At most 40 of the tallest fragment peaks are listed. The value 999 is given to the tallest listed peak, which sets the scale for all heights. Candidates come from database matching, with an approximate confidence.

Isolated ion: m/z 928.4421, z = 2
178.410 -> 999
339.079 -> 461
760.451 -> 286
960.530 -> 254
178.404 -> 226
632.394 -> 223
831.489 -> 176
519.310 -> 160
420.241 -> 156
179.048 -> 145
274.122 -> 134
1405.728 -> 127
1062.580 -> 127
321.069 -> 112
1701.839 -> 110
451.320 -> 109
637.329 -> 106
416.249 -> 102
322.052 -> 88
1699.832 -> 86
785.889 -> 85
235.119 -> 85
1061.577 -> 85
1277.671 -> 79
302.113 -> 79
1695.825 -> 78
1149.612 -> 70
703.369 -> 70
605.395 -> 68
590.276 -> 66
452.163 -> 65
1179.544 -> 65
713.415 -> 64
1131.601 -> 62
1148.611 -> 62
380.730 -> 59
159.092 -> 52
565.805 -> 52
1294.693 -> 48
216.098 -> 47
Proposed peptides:
#1 [TMTpro]-DVLQAETSQQLC[Carbamidomethyl]C[Carbamidomethyl]	confident
Modifications: a TMTpro tag on the N-terminus, carbamidomethylation on C12 and carbamidomethylation on C13; Explained intensity: 41%; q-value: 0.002; Cleavage: one end was not made by the enzyme
Annotation:
* 179.048 = y1
* 339.079 = y2
* 452.163 = y3
* 420.241 = b1
* 519.310 = b2
* 632.394 = b3
* 760.451 = b4
* 831.489 = b5
* 960.530 = b6
* 1061.577 = b7
* 1148.611 = b8
* 321.069 = y2-H2O
* 1149.612 = b8 13C

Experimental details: The origin of the sample is Homo sapiens. Conditions of this sample: strain: HCT116; material: cell lysate; extract: soluble fraction after 48-58 °C heat gradient; multiplexed treatments: water control, O-acetyl-ADP-ribose, ADP-ribose, nicotinamide, NAD, AMP (1 mM each). Protein cleavage by trypsin. Tandem mass spectra were obtained on Orbitrap Fusion Lumos by means of HCD fragmentation.